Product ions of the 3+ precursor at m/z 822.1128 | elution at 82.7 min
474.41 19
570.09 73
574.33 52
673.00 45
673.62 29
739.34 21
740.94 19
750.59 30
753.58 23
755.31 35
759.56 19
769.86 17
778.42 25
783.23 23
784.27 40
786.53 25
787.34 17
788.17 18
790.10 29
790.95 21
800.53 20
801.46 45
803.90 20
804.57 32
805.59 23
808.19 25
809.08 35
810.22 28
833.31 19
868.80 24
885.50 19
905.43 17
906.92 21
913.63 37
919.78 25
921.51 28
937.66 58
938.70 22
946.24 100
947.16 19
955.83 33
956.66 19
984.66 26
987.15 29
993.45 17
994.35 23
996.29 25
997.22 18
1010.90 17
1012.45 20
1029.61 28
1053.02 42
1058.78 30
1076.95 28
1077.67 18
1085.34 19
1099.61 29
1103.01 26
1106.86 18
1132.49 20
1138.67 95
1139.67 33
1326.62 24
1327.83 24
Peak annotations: 474.41 y4; 750.59 y6; 913.63 y7; 1138.67 y9; 570.09 y9^2+; 740.94 y12^2+; 946.24 y16^2+; 1010.90 y17^2+; 574.33 b5; 885.50 b8; 984.66 b9; 1099.61 b10; 996.29 b17^2+; 1053.02 b18^2+; 987.15 b17-H2O^2+; 1139.67 y9 isotope
Plausible peptides:
* IAM(ox)LEPLTVDLNPQYYLLVSR	very high
Elemental formula: C113H182N26O33S
Mass error: +3.3 ppm
Explained intensity: 35%
Cleavages seen: 10 of 20
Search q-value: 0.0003
Measured neutral mass: 2463.317 Da
Residues whose order the peaks leave open: I1-L4, P6-T8, L11-N12, P13-Q14, Y16-L17, V19-R21

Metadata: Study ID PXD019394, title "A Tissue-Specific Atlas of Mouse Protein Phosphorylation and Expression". Sample organism: Mus musculus. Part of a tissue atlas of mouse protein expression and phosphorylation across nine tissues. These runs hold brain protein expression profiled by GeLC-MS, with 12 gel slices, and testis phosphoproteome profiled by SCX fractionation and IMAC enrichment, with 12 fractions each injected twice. Sample conditions: run type: fraction series; material: brain; extract: whole proteome, in-gel tryptic digest; fraction: 6. The peptides result from digestion with trypsin. Instrument: LTQ Orbitrap (fragmentation by CID). Expect fragment mass errors of up to 0.5 m/z.